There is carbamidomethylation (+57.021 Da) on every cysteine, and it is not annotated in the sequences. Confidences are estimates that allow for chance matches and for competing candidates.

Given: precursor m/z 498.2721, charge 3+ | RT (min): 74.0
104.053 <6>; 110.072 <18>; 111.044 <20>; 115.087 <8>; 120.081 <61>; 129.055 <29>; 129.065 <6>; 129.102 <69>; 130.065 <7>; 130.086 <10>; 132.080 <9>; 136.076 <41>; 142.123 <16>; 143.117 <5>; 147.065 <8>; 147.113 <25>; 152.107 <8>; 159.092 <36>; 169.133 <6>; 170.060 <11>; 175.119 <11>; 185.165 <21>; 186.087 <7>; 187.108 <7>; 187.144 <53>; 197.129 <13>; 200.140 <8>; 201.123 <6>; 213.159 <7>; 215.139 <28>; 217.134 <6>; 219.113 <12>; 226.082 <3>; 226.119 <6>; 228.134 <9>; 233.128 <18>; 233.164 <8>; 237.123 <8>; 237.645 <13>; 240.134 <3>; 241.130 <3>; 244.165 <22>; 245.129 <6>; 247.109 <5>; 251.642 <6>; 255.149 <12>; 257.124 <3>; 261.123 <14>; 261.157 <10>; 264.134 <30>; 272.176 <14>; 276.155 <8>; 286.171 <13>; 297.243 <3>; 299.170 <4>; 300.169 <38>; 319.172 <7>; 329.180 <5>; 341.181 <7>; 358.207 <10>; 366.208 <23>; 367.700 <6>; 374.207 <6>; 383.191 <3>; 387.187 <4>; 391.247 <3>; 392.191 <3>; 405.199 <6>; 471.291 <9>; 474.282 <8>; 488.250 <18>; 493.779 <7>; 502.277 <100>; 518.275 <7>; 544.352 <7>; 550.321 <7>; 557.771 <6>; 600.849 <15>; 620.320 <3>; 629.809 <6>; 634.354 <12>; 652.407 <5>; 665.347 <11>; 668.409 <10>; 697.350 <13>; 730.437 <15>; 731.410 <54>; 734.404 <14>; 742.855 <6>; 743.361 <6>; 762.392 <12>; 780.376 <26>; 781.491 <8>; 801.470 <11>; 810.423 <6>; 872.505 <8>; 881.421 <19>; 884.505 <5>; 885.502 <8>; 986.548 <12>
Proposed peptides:
  TRPFPYPYLNPK (prob. 99%)
Modified residues: none; Elemental formula: C73H105N17O17; Mass error: +4.7 ppm; Cleavages seen: 8 of 11; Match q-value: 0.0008; Species: Nematostella vectensis; Neutral mass: 1491.794 Da; Order not shown by the fragments: T1-F4
Matched peaks: 502.277 = b4, 129.102 = y1-H2O, 120.081 = F immonium, 731.410 = y6, 136.076 = Y immonium, 300.169 = b5++, 147.113 = y1, 366.208 = y6++, 244.165 = y2, 488.250 = internal PYLN, 762.392 = b6, 634.354 = y5, 358.207 = y3, 130.086 = y1-NH3, 471.291 = y4, 474.282 = a4, 341.181 = y3-NH3, 374.207 = internal PYL, 251.642 = b4++, 241.130 = b2-NH3

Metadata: Sample: Nematostella vectensis. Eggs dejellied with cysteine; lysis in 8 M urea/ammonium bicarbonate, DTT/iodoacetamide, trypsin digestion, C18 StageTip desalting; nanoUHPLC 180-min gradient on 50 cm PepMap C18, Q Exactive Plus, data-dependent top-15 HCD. Cleaved with trypsin. Fragmentation technique: HCD.